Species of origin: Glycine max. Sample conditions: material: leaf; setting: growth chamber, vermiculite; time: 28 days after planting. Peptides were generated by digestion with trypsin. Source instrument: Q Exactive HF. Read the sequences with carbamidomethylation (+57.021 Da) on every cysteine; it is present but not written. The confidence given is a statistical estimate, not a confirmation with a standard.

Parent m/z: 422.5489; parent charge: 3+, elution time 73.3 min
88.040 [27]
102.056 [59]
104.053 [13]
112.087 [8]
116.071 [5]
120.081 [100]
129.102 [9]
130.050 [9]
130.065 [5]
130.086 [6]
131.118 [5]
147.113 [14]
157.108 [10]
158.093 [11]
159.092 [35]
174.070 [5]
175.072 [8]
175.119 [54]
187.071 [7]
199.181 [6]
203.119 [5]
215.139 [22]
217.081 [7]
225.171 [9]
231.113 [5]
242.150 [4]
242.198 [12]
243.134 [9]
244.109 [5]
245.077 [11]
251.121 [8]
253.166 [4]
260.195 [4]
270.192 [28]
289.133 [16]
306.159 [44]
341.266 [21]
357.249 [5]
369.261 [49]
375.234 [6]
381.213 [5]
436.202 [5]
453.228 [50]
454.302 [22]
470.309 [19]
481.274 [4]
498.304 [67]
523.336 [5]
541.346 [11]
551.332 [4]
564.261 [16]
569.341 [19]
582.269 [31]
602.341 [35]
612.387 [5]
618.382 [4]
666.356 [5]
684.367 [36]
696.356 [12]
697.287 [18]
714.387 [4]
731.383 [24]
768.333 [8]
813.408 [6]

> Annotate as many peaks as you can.
ion	m/z
y1 +R	175.119
y2 +M	306.159
y3 +F	453.228
y4 +E	582.269
y6 +AD	768.333
b2 +RI	270.192
b3 +V	369.261
b4 +E	498.304
b5 +A	569.341
b6 +D	684.367
b7 +E	813.408
y1-18	157.108
y1-17	158.093
y2-17	289.133
y3-17	436.202
y4-18	564.261
b2-17	253.166
b4-17	481.274
b5-18	551.332
b6-18	666.356
a2	242.198
a3	341.266
a4	470.309
a5	541.346
internal-AD	187.071
internal-DE-28	217.081
internal-DE	245.077
imm D	88.040
imm E	102.056
imm M	104.053
imm R-17	112.087
imm F	120.081

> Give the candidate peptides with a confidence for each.
RIVEADEFMR (99%)

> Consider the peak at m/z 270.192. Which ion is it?
The ion observed at m/z 270.192 is b2. It represents the first 2 residues (RI), charge 1+.